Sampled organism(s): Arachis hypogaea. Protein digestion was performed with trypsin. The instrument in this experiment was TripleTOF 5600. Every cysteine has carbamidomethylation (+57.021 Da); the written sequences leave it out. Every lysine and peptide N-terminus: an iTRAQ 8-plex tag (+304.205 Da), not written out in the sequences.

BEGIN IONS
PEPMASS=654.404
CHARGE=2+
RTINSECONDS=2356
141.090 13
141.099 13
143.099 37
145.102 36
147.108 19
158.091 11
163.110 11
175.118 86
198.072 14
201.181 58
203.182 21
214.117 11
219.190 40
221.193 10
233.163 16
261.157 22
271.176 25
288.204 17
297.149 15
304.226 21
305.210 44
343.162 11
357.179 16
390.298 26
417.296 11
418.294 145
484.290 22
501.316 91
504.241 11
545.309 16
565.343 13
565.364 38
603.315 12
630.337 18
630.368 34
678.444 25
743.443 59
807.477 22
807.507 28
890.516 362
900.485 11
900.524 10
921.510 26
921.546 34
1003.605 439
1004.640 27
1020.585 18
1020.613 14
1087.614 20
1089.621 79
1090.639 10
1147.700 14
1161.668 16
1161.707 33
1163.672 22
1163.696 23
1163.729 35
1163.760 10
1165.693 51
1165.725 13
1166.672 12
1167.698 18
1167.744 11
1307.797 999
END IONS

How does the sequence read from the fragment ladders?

Precursor m/z = 654.404, charge = 2+, neutral mass = 1306.793 Da.

y ions: C-terminus first, starting mass water plus a proton (19.018):
y1 175.118: +156.100 = R
y2 288.204: +113.086 = L/I
y4 501.316: +213.112 = possibly G + R, or N + V (order not shown)
y5 630.368: +129.052 = E
y6 743.443: +113.075 = L/I
y7 890.516: +147.073 = F
MH+ minus the last y ion: 417.28 = L/I with the terminal +304.21

b fragments, read from the N-terminus, starting with one proton (1.007):
b1 418.294: +417.287 = L/I with the terminal +304.21
b2 565.364: +147.070 = F
b3 678.444: +113.080 = L/I
b4 807.477: +129.033 = E

Partial sequence: LFLE<gap 213.112>LR. I and L are not distinguished.

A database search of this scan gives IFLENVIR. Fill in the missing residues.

213.112 = NV (calculated 213.111)
Its calculated mass is 1306.792 Da, and the precursor gives 1306.793.

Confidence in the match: secure
Peak identities:
1307.797  precursor
890.516  y7
418.294  b1
501.316  y4
175.118  y1
743.443  y6
565.364  b2
630.368  y5
921.546  b5
390.298  a1
678.444  b3
271.176  y2-17
807.477  b4
484.290  y4-17
288.204  y2
357.179  LEN internal
1020.613  b6
343.162  ENV internal
158.091  y1-17